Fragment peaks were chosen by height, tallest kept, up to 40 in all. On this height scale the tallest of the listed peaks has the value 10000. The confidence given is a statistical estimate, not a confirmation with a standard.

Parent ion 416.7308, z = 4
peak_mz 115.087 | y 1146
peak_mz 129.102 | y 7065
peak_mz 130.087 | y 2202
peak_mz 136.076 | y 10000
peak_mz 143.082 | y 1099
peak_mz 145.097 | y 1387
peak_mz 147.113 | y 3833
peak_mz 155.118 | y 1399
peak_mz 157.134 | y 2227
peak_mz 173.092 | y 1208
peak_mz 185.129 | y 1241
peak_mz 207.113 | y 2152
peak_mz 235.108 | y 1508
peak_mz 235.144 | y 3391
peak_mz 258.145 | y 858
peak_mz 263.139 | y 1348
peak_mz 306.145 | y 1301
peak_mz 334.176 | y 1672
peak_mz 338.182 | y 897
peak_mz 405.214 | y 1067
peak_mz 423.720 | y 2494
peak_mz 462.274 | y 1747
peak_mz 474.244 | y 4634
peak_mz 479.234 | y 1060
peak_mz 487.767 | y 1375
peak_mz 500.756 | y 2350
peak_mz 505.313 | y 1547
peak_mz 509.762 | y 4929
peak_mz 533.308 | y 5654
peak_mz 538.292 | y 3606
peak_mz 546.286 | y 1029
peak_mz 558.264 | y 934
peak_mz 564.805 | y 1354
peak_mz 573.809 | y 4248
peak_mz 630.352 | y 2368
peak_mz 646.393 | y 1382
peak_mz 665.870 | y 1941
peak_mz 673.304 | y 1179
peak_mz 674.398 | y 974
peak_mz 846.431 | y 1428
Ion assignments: 147.11 y1 | 546.29 y5 | 846.43 y8 | 423.72 y8²⁺ | 474.24 y9²⁺ | 509.76 y10²⁺ | 462.27 b4 | 533.31 b5 | 646.39 b6 | 129.10 y1-H2O | 130.09 y1-NH3 | 258.15 y2-NH3 | 500.76 y10-H2O²⁺ | 505.31 a5 | 115.09 AA-CO internal | 143.08 AA internal | 145.10 AT-CO internal | 157.13 AI-CO internal | 173.09 AT internal | 185.13 AI internal | 207.11 YA-CO internal | 235.11 YA internal | 235.14 VY-CO internal | 263.14 VY internal | 306.15 YAA internal | 334.18 VYA internal | 405.21 VYAA internal | 136.08 immonium Y
Peptide matches:
1. KVYAAIATGDKEAAQK | 99%
Calculated monoisotopic mass: 1662.8941 Da | Precursor error: +0.0 ppm | Protein: Small ribosomal subunit protein bS20 (rpsT, Q7N8X4) | Organism: Photorhabdus laumondii

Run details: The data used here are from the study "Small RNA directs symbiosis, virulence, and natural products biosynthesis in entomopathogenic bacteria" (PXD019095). Sampled organism(s): Photorhabdus laumondii. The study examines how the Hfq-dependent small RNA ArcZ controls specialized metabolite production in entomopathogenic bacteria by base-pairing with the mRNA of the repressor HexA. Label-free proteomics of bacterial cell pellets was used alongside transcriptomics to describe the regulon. Cell pellets lysed in deoxycholate buffer, reduced with TCEP, alkylated with chloroacetamide, trypsin digested, desalted on C18 spin columns; nanoLC C18 30 min gradient on Q Exactive Plus, label-free quantification. enzyme=trypsin.